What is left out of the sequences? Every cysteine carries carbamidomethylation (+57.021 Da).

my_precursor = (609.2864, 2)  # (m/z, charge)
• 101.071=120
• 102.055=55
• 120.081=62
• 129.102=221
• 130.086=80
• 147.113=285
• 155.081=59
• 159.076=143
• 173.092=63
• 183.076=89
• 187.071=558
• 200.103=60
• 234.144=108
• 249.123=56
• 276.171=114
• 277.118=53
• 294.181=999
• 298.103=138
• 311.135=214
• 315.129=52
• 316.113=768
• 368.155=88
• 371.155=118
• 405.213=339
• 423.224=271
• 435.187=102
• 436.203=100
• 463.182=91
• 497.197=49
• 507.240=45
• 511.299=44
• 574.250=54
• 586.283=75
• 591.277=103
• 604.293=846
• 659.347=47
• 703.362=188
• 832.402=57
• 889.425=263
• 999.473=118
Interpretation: EAQGEVPASDSK
Estimated confidence: firm, 99%
Modifications: none
Elemental formula: C49H80N14O22
Calculated mass: 1216.5572 Da
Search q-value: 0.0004
Residues whose order the peaks leave open: E1-Q3, S9-D10
Peaks accounted for: 604.29 y6, 147.11 y1, 889.43 y9, 129.10 y1-H2O, 311.14 b3-H2O, 703.36 y7, 101.07 immonium Q, 999.47 y10-H2O, 371.16 internal-PASD, 234.14 y2, 436.20 y4, 183.08 b2-H2O, 368.16 b4-H2O, 130.09 y1-NH3, 586.28 y6-H2O, 173.09 a2, 832.40 y8, 102.06 a1, 315.13 internal-QGE, 497.20 b5-H2O, 507.24 y5

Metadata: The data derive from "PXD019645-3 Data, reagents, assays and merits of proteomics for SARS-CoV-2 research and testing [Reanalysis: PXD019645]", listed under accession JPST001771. The sample: material: cells. The proteins had been digested by trypsin. What were the spectra measured on? Orbitrap Fusion Lumos.